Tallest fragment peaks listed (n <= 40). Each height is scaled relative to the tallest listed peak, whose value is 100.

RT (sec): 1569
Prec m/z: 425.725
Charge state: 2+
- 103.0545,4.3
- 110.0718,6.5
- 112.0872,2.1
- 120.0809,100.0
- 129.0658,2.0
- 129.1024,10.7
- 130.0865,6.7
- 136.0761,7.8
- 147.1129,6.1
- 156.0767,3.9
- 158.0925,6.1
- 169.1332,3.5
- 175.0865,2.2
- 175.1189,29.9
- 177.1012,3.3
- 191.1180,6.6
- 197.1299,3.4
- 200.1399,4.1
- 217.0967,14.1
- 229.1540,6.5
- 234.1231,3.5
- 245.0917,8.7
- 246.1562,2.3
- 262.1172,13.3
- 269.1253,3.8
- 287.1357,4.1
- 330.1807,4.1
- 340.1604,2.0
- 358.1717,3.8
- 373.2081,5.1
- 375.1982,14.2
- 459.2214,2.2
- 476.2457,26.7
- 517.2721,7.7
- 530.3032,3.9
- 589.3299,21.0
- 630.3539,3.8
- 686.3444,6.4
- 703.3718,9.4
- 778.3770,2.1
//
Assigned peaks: 175.1189: y1; 589.3299: y5; 703.3718: y6; 262.1172: b2; 375.1982: b3; 476.2457: b4; 158.0925: y1-NH3; 287.1357: y2-NH3; 686.3444: y6-NH3; 245.0917: b2-NH3; 358.1717: b3-NH3; 459.2214: b4-NH3; 234.1231: a2; 112.0872: imm R-NH3; 120.0809: imm F
Top candidate: FNITAER 99%
PTMs: none | Chemical formula: C37H59N11O12 | Theoretical neutral mass: 849.4345 Da | Backbone bonds with an ion: 5 of 6 | Observed mass: 849.435 Da

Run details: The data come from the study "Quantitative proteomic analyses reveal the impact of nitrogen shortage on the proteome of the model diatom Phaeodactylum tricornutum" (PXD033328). The biological source of the sample is Phaeodactylum tricornutum. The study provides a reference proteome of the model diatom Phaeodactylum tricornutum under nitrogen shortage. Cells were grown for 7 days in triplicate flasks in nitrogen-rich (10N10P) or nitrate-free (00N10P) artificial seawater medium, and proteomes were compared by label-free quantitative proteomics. Sample conditions: strain: Pt1 CCMP2561; material: cells; time: 7 days. Digestion of the proteins employed trypsin. Mass spectrometer Q Exactive HF, fragmentation HCD.